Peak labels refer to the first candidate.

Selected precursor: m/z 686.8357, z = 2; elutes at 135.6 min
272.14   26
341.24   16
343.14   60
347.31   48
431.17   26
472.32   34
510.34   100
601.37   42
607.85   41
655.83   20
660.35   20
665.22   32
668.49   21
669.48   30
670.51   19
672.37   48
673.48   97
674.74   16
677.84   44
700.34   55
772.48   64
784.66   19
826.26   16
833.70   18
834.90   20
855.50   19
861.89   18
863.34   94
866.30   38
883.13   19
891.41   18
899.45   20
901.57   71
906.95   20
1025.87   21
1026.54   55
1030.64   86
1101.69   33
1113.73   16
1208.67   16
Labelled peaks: {"347.31": "y3", "510.34": "y4", "673.48": "y5", "772.48": "y6", "901.57": "y7", "1030.64": "y8", "1101.69": "y9", "607.85": "y10++", "272.14": "b2", "343.14": "b3", "472.32": "b4", "601.37": "b5", "700.34": "b6", "863.34": "b7", "1026.54": "b8", "1208.67": "b10-H2O", "677.84": "precursor-H2O++"}
Possible sequences:
* (carb)-DIAEEVYYSLK (highly likely, 90%)
Formula: C62H93N13O22; Theoretical neutral mass: 1371.6558 Da; Matched intensity: 65%; Residues the ladder does not order: S9-K11

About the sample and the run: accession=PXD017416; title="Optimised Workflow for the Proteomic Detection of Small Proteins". The sample was taken from Bacillus subtilis subsp. subtilis str. 168. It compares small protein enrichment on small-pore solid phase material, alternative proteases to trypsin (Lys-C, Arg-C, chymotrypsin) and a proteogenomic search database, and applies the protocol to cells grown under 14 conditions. Experimental condition: strain: 168 trp+; material: cells; extract: Lys-C digest; method: LTQ Orbitrap Elite, CID. The protein sample was treated with trypsin for digestion. Fragmentation = CID. MS2 resolution: low (0.5 m/z tolerance).